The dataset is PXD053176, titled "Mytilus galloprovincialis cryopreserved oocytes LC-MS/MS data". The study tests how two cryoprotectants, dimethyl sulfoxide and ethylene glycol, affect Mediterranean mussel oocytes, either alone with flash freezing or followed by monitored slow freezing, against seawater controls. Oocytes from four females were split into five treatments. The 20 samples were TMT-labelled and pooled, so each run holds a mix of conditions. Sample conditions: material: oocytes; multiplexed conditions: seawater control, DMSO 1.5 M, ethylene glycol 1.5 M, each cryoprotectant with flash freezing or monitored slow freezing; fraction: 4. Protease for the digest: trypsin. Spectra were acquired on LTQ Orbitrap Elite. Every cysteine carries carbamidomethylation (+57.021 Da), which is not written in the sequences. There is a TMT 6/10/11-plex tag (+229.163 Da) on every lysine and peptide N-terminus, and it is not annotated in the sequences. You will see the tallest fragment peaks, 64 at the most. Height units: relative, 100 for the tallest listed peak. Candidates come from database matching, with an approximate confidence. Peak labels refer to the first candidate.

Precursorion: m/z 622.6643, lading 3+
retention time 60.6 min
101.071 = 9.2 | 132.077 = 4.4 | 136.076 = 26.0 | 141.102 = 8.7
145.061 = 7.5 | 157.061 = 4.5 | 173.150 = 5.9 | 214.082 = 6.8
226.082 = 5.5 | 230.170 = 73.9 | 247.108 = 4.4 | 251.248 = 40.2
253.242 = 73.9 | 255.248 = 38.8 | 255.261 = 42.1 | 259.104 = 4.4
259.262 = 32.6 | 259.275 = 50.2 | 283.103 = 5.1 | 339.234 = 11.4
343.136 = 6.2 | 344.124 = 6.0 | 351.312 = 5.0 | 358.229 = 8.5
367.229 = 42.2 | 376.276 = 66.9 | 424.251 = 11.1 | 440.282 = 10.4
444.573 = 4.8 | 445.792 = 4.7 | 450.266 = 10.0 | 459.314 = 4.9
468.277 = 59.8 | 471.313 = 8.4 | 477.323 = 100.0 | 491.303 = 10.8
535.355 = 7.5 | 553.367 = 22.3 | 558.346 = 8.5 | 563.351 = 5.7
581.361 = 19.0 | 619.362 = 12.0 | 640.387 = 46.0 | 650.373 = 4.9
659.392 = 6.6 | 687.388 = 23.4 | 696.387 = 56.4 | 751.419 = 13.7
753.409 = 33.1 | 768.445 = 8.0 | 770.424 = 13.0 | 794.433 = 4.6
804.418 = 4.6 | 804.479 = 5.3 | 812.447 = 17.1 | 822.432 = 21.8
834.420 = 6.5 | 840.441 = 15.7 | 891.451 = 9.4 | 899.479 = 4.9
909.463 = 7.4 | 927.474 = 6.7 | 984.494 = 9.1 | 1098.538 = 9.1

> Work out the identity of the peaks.
376.276  y1 +K
477.323  y2 +T
640.387  y3 +Y
768.445  y4 +Q
367.229  b1 +H
468.277  b2 +T
581.361  b3 +I
696.387  b4 +D
753.409  b5 +G
840.441  b6 +S
927.474  b7 +S
984.494  b8 +G
1098.538  b9 +N
459.314  y2-H2O
751.419  y4-NH3
450.266  b2-H2O
563.351  b3-H2O
822.432  b6-H2O
909.463  b7-H2O
339.234  a1
440.282  a2
553.367  a3
812.447  a6
899.479  a7
145.061  int(GS)
259.104  int(SGN)
101.071  imm(Q)
136.076  imm(Y)
230.170  tag ion

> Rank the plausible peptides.
HTIDGSSGNQYTK
Confidence: 99%
Alternatives: none in contention